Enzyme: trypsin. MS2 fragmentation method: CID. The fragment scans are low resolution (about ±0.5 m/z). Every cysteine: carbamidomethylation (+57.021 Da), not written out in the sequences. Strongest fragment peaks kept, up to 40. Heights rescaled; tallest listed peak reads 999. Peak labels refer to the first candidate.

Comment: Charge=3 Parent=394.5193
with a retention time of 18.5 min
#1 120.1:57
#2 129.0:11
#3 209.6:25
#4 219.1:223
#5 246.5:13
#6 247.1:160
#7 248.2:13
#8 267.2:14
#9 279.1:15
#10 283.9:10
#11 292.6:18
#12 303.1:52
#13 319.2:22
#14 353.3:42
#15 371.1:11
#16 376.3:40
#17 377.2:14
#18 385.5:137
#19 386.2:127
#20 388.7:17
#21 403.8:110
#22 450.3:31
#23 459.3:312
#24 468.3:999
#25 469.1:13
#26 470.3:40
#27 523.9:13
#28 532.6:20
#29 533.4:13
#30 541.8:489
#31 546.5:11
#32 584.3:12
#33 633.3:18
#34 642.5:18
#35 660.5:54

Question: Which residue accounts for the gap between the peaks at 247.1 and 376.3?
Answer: A gap of 129.2 fits glutamate (E), residue mass 129.0.

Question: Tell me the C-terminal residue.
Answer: R (arginine).

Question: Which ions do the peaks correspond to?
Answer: y2 +KR 303.1, y3^2 +D 209.6, y6^2 +GDD 353.3, y7^2 +T 403.8, y8^2 +E 468.3, y9^2 +F 541.8, b2 +VF 247.1, b3 +E 376.3, a2 219.1, y8-H2O^2 or b4-H2O 459.3, F immonium 120.1, b3+i 377.2

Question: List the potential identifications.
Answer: VFETGDDDKR (0.99)

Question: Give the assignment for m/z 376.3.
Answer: The m/z 376.3 peak is b3, meaning the first 3 residues (VFE), charge 1+.